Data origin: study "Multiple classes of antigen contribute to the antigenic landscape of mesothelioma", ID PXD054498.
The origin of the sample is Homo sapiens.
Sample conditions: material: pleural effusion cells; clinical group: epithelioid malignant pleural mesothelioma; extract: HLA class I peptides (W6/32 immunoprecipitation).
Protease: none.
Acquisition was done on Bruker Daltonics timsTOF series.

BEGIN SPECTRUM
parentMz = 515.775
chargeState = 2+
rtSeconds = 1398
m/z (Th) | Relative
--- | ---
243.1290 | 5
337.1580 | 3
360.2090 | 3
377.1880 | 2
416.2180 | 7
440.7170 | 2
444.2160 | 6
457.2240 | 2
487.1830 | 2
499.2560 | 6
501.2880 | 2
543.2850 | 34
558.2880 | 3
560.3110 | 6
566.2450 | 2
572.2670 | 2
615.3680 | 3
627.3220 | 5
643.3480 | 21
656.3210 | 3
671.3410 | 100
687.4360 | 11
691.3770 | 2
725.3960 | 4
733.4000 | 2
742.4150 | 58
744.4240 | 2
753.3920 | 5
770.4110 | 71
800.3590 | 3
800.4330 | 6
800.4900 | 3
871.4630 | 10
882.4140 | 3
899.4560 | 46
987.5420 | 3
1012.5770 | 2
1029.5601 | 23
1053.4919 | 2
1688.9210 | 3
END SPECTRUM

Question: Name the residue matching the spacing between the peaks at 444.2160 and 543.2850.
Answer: The match is valine (V): gap 99.0690, residue mass 99.0684.

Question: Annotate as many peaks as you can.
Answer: 671.34 b6, 770.41 b7, 742.42 a7, 899.46 b8, 543.29 b5, 643.35 a6, 871.46 a8, 416.22 a4, 444.22 b4, 243.13 y2-H2O, 753.39 b7-NH3, 360.21 y3

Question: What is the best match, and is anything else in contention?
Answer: ARDTVQVEL
P(correct): 99%

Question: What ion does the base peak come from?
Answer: m/z 671.3410 is assigned as b6, that is, the first 6 residues (ARDTVQ), charge 1+.

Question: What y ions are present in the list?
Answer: y3.

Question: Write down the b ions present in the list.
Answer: b4, b5, b6, b7 and b8.

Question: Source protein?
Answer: Sorting nexin-8 (SNX8, Q9Y5X2), residues 73 to 81.